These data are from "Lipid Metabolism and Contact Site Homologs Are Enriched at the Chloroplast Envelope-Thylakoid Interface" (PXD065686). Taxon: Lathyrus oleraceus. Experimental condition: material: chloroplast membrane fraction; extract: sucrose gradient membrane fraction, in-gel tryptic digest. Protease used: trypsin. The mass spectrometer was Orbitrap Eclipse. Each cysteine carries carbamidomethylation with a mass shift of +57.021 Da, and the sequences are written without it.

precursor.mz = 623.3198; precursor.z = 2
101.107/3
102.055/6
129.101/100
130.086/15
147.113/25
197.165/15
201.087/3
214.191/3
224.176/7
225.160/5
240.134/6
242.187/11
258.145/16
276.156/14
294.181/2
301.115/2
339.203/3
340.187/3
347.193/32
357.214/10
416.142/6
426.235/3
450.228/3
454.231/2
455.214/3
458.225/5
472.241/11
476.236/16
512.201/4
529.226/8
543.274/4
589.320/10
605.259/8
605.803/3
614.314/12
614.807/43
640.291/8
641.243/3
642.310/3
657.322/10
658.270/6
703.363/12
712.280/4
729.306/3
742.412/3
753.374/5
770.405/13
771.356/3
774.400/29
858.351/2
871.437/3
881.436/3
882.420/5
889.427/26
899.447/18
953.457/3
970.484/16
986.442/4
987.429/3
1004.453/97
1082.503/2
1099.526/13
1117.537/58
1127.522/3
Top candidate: KLDDANLEAEK
Est. probability: 99%
Molecular formula: C52H88N14O21; Cleavages seen: 10 of 10; Protein: MAR-binding filament-like protein 1-1 (KIW84_074473, A0A9D4ZZZ5); Protein positions: 591-601; Organism: Pisum sativum; Neutral mass: 1244.625 Da; Residues the ladder does not order: none
Marked peaks:
129.101 → y1-H2O
1004.453 → y9
1117.537 → y10
614.807 → precursor-NH3^2+
347.193 → y3
774.400 → y7
889.427 → y8
147.113 → y1
899.447 → b8
970.484 → b9
476.236 → y4
258.145 → y2-H2O
130.086 → y1-NH3
276.156 → y2
1099.526 → b10
770.405 → b7
703.363 → y6
614.314 → precursor-H2O^2+
242.187 → b2
472.241 → b4
657.322 → b6
589.320 → y5
357.214 → b3
640.291 → b6-NH3
224.176 → b2-H2O
416.142 → internal DDAN
102.055 → imm(E)
882.420 → b8-NH3
458.225 → y4-H2O
753.374 → b7-NH3
225.160 → b2-NH3
543.274 → b5
986.442 → y9-H2O
450.228 → b8^2+
214.191 → a2
742.412 → a7
339.203 → b3-H2O
101.107 → a1
987.429 → y9-NH3
953.457 → b9-NH3
201.087 → internal EA
340.187 → b3-NH3
881.436 → b8-H2O
455.214 → b4-NH3
454.231 → b4-H2O
301.115 → internal DAN
1082.503 → b10-NH3